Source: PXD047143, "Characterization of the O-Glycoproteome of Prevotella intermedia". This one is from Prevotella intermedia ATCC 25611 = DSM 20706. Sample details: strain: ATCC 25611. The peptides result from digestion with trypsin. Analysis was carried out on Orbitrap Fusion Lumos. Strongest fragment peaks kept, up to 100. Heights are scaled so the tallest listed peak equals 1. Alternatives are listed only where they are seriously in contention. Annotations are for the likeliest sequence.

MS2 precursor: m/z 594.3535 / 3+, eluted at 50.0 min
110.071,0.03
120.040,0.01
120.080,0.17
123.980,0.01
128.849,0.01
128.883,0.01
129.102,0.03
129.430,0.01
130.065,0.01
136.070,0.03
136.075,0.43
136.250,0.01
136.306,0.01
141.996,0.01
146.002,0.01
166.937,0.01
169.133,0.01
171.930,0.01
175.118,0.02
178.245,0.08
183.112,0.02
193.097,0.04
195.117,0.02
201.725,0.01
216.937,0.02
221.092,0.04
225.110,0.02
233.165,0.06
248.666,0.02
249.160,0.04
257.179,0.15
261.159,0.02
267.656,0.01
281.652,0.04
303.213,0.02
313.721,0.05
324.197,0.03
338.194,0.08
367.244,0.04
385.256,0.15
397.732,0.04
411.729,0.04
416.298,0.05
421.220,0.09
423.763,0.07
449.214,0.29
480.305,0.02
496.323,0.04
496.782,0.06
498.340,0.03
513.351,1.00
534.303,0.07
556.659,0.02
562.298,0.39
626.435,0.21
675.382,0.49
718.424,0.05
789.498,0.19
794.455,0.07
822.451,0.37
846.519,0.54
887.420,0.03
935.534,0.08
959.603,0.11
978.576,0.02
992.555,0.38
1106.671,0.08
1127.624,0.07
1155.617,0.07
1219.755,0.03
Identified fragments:
y2 +RK: 303.213
y3 +I: 416.298
y4 +P: 513.351
y4^2: 257.179
y5 +L: 626.435
y5^2: 313.721
y6 +Y: 789.498
y7 +G: 846.519
y7^2: 423.763
y8 +I: 959.603
y8^2: 480.305
y9 +F: 1106.671
y10 +I: 1219.755
b4: 449.214
b4^2: 225.110
b5 +I: 562.298
b5^2: 281.652
b6 +I: 675.382
b6^2: 338.194
b7 +F: 822.451
b7^2: 411.729
b8 +I: 935.534
b9 +G: 992.555
b9^2: 496.782
b10 +Y: 1155.617
y1-18: 129.102
y4-17: 496.323
y4-17^2: 248.666
a2: 169.133
a4: 421.220
a5: 534.303
a7: 794.455
a10: 1127.624
int GY-28: 193.097
int GY: 221.092
int IF-28: 233.165
int IF: 261.159
int PIR: 367.244
imm(H): 110.071
imm(F): 120.080
imm(Y): 136.075
Hits:
1. [Delta:H(2)C(2)]-IGDHIIFIGYLPIRK: highly likely
Modifications: an acetaldehyde adduct on the N-terminus; Calculated mass: 1780.0400 Da; Precursor error: -0.7 ppm; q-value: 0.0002; Observed mass: 1780.039 Da